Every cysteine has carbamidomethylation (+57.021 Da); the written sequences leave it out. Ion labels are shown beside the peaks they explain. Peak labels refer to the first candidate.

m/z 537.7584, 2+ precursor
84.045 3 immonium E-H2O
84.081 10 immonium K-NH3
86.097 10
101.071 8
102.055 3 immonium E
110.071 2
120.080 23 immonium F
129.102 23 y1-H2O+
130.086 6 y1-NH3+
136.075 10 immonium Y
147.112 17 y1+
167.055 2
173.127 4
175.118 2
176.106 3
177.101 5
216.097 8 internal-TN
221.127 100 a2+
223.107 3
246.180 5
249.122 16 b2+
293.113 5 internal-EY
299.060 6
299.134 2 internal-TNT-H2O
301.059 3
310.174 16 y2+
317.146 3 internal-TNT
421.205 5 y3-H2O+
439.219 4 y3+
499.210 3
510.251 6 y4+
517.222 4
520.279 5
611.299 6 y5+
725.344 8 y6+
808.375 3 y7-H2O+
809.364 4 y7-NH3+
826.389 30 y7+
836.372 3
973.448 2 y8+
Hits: {"TFTNTAEYK": 0.99}
Modifications: none
Share of listed intensity explained: 82%
Measured neutral mass: 1073.502 Da
Order not shown by the fragments: none

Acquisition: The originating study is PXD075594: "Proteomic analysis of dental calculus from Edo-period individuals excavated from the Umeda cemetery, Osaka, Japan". Palaeoproteomic analysis of dental calculus from premodern commoners buried in an urban cemetery, used to identify dietary proteins and assess the accessibility of food items. Calculus from each individual was extracted separately, and EDTA and pellet fractions were analysed by LC-MS/MS alongside bone collagen stable isotope analysis. Sample details: organism: Homo sapiens; material: dental calculus (archaeological). The protein sample was treated with trypsin for digestion. The mass spectrometer used was Q Exactive Plus, with HCD as the fragmentation method.